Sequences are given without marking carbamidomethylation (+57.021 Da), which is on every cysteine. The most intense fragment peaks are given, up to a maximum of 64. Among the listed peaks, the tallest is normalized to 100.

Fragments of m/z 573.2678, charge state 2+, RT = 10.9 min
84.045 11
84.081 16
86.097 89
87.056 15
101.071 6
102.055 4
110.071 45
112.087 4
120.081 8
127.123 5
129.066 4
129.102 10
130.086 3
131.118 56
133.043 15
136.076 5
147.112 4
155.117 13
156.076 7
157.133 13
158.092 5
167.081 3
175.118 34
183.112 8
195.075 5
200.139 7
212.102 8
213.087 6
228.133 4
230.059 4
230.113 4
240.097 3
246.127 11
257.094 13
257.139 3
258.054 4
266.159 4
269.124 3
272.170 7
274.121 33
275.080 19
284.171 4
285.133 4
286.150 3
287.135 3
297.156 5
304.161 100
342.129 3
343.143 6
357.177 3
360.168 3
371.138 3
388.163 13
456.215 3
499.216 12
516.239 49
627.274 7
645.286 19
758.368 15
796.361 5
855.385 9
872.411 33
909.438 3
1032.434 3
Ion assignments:
y(1)	175.118
y(2)	304.161
y(4)	516.239
y(5)	645.286
y(6)	758.368
y(7)	872.411
y(8)	1032.434
b(2)	274.121
b(3)	388.163
y(1)-NH3	158.092
y(2)-H2O	286.150
y(2)-NH3	287.135
y(4)-NH3	499.216
y(5)-H2O	627.274
y(7)-NH3	855.385
b(3)-NH3	371.138
a(2)	246.127
a(3)	360.168
internal NI-CO	200.139
internal PD	213.087
internal NI	228.133
internal CN	275.080
internal EPD	342.129
internal NIE	357.177
immonium E-H2O	84.045
immonium L/I	86.097
immonium N	87.056
immonium E	102.055
immonium R-NH3	112.087
immonium C(cam)	133.043
Peptide call: LCNIEPDER [almost certain]
Chemical formula: C46H76N14O18S
Precursor mass error: +2.4 ppm
Share of listed intensity explained: 64%
Bond coverage: 7 of 8
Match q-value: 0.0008
Protein match: Hepatocyte growth factor activator serine protease (HGFAC, Q04756)
Precursor neutral mass: 1144.521 Da
Stretches of unproven order: P6-D7

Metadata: Sample species: Homo sapiens. The proteins had been digested by trypsin. Fragmentation by HCD; spectra measured on Q Exactive.